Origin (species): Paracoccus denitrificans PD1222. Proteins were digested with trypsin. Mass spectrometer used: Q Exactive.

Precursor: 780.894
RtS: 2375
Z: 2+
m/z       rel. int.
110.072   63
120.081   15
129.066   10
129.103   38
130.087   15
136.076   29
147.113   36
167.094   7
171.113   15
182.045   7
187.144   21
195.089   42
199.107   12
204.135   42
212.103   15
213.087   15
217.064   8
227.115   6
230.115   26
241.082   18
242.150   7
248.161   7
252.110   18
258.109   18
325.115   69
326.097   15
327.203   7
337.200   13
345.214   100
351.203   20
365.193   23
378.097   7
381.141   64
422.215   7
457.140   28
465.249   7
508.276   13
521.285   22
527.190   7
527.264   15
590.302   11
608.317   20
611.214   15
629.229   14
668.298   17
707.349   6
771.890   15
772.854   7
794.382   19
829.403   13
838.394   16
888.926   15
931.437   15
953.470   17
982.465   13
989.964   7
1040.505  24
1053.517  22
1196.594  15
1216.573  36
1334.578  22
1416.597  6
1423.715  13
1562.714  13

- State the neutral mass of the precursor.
  1559.773 Da = 2 × (m/z − 1.00728).

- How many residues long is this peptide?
  Residue count: 15.

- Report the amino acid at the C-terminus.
  Lysine (K).

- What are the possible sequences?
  {"HGGLGVSPYNAYPTK": 0.99}

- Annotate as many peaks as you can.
  110.072: immonium H, 129.103: y1-H2O, 130.087: y1-NH3, 136.076: immonium Y, 147.113: y1, 167.094: a2, 171.113: internal GL, 195.089: b2, 199.107: internal PT, 248.161: y2, 252.110: b3, 327.203: y3-H2O, 337.200: a4, 345.214: y3, 365.193: b4, 422.215: b5, 508.276: y4, 521.285: b6, 527.264: b11++, 590.302: b7-H2O, 608.317: b7, 771.890: prec-H2O++, 953.470: y8, 982.465: b10, 1040.505: y9, 1053.517: b11, 1196.594: y11, 1216.573: b12, 1423.715: y14

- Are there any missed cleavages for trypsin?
  No missed cleavages.

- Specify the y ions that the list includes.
  y1, y2, y3, y4, y8, y9, y11 and y14.

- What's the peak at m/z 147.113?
  At m/z 147.113: y1, corresponding to the last residue (K), charge 1+.